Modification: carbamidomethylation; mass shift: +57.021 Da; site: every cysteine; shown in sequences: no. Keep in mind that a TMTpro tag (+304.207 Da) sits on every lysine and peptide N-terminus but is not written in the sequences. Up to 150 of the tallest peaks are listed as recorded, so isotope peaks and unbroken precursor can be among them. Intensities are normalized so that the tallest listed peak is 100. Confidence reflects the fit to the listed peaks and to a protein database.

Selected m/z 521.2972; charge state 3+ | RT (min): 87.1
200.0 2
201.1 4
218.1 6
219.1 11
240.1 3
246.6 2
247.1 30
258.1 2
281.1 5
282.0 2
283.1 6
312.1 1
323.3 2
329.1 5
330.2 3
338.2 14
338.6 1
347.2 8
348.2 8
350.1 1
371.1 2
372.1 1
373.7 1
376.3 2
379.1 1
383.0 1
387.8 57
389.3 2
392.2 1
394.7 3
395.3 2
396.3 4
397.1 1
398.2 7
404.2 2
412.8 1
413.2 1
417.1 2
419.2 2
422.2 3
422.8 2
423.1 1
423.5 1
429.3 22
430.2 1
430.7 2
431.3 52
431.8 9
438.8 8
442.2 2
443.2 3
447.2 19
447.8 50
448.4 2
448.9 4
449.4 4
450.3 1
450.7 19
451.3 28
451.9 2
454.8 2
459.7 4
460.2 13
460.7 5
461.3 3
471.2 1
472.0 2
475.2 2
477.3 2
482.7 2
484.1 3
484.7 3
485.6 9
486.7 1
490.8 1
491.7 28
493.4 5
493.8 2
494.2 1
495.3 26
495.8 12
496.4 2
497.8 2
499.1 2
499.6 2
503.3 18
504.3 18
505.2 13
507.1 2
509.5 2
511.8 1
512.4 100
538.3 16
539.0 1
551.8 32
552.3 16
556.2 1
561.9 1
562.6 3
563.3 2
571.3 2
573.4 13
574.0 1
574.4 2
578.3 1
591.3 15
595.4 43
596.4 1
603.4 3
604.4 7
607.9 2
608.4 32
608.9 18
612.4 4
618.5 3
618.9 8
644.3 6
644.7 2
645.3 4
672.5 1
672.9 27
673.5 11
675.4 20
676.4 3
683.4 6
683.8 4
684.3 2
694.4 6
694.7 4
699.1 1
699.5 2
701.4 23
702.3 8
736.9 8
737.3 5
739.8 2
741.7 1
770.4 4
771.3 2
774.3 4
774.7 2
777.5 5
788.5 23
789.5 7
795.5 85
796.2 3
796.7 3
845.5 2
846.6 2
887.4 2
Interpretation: AVEAVSGALLEQA (good)
Formula: C62[13C]7H117N15[15N]2O23
Calculated mass: 1560.8684 Da
Error: +0.9 ppm
Explained intensity: 32%
Termini: one end was not made by the enzyme
Order not fixed by the main ion series: A1-E3, Q12-A13
Peak identities:
* 387.8 = b(5)++
* 431.3 = b(6)++
* 608.4 = b(10)++
* 551.8 = b(9)++
* 672.9 = b(11)++
* 495.3 = b(8)++
* 788.5 = y(8)
* 701.4 = y(7)
* 675.4 = b(4)
* 450.7 = b(7)-H2O++
* 447.2 = a(2)
* 460.2 = y(4)
* 573.4 = y(5)
* 347.2 = y(3)
* 702.3 = y(7) M+1
* 604.4 = b(3)
* 789.5 = y(8) M+1
* 218.1 = y(2)
* 644.3 = y(6)
* 676.4 = b(4) M+1

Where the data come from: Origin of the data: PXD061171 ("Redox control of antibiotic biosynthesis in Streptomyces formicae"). The sample is from Streptomyces formicae. Conditions of this sample: material: whole-cell biomass; medium: SFM agar; time: 5 days growth. Enzyme used for proteolysis: trypsin. Acquisition: CID on Orbitrap Eclipse. The fragment scans are low resolution (about ±0.5 m/z).